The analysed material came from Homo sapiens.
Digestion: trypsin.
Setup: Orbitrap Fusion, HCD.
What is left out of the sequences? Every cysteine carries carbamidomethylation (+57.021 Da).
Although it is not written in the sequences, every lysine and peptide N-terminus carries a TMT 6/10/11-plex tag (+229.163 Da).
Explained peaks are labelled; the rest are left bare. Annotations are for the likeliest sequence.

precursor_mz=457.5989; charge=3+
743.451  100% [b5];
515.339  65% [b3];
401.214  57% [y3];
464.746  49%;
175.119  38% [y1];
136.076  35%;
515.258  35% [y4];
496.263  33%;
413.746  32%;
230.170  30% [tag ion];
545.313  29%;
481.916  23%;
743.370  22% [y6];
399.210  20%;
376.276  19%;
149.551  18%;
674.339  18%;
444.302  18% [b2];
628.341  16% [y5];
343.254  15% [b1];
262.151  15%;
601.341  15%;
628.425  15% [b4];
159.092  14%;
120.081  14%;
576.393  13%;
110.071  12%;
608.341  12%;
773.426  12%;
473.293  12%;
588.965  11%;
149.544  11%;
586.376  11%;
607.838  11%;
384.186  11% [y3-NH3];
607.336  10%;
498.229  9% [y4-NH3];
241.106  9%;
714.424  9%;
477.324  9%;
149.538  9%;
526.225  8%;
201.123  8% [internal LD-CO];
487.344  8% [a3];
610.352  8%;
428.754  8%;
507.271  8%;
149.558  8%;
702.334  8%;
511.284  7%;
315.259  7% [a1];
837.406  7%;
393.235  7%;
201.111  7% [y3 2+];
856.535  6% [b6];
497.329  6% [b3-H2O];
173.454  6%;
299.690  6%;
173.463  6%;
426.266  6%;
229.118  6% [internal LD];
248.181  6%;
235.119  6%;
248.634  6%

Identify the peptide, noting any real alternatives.
ITALDLNPER (prob. 0.99)

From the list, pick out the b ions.
b1, b2, b3, b4, b5 and b6.

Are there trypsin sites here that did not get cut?
No missed sites.

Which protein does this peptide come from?
Autophagy-related protein 16-1 (ATG16L1, Q676U5), residues 491 to 500.

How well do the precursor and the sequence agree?
theoretical_mz=457.5995; error=-1.4 ppm.